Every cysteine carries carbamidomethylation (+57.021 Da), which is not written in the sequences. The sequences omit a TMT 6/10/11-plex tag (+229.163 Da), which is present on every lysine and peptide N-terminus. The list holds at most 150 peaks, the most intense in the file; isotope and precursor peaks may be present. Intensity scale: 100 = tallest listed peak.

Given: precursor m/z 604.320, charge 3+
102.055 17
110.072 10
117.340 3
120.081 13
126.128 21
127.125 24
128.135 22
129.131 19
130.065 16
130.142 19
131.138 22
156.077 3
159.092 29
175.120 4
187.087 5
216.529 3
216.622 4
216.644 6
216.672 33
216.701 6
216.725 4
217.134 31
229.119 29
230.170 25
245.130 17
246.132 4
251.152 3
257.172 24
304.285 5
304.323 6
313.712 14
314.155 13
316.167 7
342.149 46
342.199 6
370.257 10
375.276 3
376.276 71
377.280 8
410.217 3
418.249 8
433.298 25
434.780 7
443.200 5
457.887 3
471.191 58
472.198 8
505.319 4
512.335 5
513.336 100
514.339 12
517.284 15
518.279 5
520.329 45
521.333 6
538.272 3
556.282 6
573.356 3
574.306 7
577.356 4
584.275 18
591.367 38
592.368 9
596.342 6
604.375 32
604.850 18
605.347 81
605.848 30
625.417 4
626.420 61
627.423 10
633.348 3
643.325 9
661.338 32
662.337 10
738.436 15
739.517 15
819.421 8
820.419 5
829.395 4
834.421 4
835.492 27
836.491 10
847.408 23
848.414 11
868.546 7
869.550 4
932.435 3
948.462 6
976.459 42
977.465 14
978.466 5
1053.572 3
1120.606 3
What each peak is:
mz,ion
376.28,y(1) +K
433.30,y(2) +G
520.33,y(3) +S
591.37,y(4) +A
738.44,y(5) +F
835.49,y(6) +P
418.25,y(6)^2
517.28,b(3) +TAD
574.31,b(4) +G
661.34,b(5) +S
847.41,b(6) +W
976.46,b(7) +E
573.36,y(4)-18
643.33,b(5)-18
819.42,a(6)
948.46,a(7)
316.17,PFA internal
102.06,Imm-E
120.08,Imm-F
159.09,Imm-W
230.17,tag ion
126.13,reporter
127.13,reporter
128.14,reporter
129.13,reporter
130.14,reporter
131.14,reporter
377.28,y(1) M+1
521.33,y(3) M+1
592.37,y(4) M+1
662.34,b(5) M+1
820.42,a(6) M+1
836.49,y(6) M+1
848.41,b(6) M+1
977.47,b(7) M+1
978.47,b(7) M+2
Assignment: TADGSWEPFASGK
Certainty: 99%
Modifications: only the fixed ones | Elemental formula: C76[13C]8H125N17[15N]2O25 | Share of listed intensity explained: 45% | Backbone bonds with an ion: 10 of 12 | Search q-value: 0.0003 | Protein: Transthyretin (Ttr, P02767) | Protein positions: 56-68 | Protein's organism: Rattus norvegicus | Precursor neutral mass: 1809.938 Da | Order not shown by the fragments: T1-D3

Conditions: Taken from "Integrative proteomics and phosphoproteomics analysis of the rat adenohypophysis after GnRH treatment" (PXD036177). The sample material stems from Rattus norvegicus. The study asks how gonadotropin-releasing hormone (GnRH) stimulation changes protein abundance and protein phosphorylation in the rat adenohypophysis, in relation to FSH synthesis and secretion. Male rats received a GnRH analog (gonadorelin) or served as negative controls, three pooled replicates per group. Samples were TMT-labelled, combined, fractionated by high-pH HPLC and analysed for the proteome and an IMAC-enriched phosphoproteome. Experimental condition: material: adenohypophysis; multiplexed conditions: negative control and GnRH (gonadorelin) treated. Proteolysis was carried out with trypsin. Spectra were recorded on Q Exactive HF using HCD fragmentation.